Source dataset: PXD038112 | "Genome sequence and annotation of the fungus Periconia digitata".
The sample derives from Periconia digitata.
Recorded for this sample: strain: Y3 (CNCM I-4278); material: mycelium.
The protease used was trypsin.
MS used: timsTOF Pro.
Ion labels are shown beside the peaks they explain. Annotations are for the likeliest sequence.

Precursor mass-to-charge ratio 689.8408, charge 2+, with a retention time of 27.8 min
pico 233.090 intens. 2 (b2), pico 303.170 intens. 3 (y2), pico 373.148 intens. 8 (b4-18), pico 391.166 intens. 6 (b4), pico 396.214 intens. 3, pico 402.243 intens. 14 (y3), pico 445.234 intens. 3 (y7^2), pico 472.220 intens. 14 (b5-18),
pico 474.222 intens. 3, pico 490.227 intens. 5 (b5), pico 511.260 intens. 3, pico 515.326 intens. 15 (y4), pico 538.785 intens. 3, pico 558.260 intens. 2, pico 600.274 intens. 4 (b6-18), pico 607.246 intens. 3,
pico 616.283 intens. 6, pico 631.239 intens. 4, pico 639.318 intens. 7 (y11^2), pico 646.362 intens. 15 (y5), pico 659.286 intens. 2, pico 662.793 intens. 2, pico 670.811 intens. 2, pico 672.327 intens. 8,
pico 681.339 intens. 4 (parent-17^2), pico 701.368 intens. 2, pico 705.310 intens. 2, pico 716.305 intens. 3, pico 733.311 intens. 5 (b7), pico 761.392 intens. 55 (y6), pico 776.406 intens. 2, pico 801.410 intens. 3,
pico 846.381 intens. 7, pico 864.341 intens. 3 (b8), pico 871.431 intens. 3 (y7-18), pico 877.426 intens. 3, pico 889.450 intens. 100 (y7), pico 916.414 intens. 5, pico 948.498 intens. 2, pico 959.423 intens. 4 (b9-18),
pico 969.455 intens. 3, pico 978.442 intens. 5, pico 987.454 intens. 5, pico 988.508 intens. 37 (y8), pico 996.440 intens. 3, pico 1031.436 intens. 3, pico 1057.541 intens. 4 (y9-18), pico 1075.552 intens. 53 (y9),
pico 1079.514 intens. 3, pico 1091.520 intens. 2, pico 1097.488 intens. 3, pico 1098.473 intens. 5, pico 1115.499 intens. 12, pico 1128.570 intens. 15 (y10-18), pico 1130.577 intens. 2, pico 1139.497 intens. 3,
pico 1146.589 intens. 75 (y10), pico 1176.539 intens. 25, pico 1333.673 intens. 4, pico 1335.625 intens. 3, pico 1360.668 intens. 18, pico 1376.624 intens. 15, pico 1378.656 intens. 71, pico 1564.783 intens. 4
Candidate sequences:
1. TMASVQDMIVQR: firm
Modifications: none
Molecular formula: C56H99N17O19S2
Backbone bonds with an ion: 10 of 11
Order taken from the database: Q11-R12